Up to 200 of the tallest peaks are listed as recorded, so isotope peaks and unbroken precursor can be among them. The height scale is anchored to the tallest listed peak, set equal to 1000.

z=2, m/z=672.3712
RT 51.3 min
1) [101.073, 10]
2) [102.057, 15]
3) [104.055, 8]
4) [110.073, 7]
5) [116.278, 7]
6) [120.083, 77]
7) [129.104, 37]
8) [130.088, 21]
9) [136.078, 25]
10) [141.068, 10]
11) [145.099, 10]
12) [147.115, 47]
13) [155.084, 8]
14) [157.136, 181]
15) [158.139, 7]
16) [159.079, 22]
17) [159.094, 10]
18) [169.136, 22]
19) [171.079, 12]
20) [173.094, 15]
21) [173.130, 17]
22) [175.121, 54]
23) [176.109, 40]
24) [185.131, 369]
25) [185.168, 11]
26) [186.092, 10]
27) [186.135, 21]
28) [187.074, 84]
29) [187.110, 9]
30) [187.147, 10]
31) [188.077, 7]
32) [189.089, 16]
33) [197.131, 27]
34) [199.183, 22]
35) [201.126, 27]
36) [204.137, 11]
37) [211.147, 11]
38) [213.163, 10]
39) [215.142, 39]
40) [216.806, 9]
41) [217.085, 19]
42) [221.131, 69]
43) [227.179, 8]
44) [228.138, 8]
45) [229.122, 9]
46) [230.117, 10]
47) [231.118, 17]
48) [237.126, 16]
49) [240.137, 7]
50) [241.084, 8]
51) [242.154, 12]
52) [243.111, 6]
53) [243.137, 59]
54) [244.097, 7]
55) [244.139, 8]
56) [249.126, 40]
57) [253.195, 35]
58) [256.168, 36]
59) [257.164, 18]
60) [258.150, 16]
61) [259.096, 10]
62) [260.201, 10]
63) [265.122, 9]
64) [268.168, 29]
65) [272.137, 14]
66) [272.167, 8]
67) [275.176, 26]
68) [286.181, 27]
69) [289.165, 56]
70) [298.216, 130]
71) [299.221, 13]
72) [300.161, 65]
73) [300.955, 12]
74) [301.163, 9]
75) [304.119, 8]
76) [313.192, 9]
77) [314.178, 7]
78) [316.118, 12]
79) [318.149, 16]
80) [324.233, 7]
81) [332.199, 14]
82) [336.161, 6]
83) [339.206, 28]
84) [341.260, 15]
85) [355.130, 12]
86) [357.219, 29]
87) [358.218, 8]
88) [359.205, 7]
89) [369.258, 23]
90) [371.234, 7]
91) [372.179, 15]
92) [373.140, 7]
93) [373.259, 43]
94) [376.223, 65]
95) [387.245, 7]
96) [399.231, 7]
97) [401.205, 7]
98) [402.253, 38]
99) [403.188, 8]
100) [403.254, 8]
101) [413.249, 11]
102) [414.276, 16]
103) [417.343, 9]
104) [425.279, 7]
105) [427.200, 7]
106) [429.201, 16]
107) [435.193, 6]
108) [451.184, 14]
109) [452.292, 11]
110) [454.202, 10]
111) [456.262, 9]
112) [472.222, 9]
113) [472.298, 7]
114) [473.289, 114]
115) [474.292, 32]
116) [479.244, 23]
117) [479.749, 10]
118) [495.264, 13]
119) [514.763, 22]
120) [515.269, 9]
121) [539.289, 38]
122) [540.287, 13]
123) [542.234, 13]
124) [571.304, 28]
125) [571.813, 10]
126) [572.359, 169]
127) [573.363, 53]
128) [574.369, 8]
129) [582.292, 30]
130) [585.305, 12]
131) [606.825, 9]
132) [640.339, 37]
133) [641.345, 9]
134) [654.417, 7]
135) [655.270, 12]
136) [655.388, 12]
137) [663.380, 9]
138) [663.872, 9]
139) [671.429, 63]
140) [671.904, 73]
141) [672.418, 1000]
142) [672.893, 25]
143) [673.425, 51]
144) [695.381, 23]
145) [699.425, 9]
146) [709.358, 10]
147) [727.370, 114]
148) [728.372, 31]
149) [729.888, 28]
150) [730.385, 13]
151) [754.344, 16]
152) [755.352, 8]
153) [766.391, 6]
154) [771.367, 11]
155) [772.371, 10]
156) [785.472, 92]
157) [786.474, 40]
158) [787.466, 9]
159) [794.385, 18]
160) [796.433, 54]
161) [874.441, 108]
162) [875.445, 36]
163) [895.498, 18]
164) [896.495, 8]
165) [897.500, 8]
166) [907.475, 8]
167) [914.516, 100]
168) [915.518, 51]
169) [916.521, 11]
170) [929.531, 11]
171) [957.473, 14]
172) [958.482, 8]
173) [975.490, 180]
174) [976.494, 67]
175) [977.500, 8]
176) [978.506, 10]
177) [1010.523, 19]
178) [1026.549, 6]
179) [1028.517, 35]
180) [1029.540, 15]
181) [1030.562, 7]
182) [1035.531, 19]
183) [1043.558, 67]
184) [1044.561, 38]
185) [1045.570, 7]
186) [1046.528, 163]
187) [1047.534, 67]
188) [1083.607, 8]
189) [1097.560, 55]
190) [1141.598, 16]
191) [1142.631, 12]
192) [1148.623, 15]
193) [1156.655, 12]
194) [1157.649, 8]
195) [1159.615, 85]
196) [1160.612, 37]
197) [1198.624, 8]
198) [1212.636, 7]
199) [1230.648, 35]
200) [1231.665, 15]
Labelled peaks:
147.115  y1+ +K
275.176  y2+ +Q
376.223  y3+ +T
539.289  y4+ +Y
640.339  y5+ +T
727.370  y6+ +S
874.441  y7+ +F
975.490  y8+ +T
1046.528  y9+ +A
1159.615  y10+ +L
1230.648  y11+ +A
185.131  b2+ +IA
298.216  b3+ +L
369.258  b4+ +A
129.104  y1-H2O+
130.088  y1-NH3+
257.164  y2-H2O+
258.150  y2-NH3+
709.358  y6-H2O+
957.473  y8-H2O+
479.244  y8-H2O++
1028.517  y9-H2O+
514.763  y9-H2O++
1141.598  y10-H2O+
571.304  y10-H2O++
1212.636  y11-H2O+
606.825  y11-H2O++
452.292  b5-H2O+
157.136  a2+
341.260  a4+
145.099  int. AT-CO
155.084  int. AT-H2O
171.079  int. ST-H2O
173.094  int. AT
189.089  int. ST
230.117  int. TQ
237.126  int. TY-CO
256.168  int. ALA
265.122  int. TY
268.168  int. LAT-H2O
286.181  int. LAT
357.219  int. ALAT
101.073  imm. Q
120.083  imm. F
136.078  imm. Y
158.139  a2+ isotope
186.135  b2+ isotope
299.221  b3+ isotope
479.749  y8-H2O++ isotope
515.269  y9-H2O++ isotope
540.287  y4+ isotope
641.345  y5+ isotope
728.372  y6+ isotope
875.445  y7+ isotope
958.482  y8-H2O+ isotope
976.494  y8+ isotope
977.500  y8+ 2nd isotope
978.506  y8+ 3rd isotope
1047.534  y9+ isotope
1160.612  y10+ isotope
Putative peptide: IALATFSTYTQK
Match probability: 99%
Modifications: none; Chemical formula: C62H98N14O19; Bond coverage: 11 of 11; Species: Leuconostoc gelidum; Observed mass: 1342.728 Da
Likely also present: FTSDVTLSYQGK (2+, m/z 673.34): y2+ 204.137, b2+ 249.126, y3+ 332.199, b3+ 336.161, y4+ 495.264, y5+ 582.292, y6+ 695.381, y7+ 796.433, y8+ 895.498, y9+ 1010.523, y10+ 1097.560

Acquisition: Protein cleavage by trypsin. Spectra were recorded on Q Exactive HF-X using HCD fragmentation.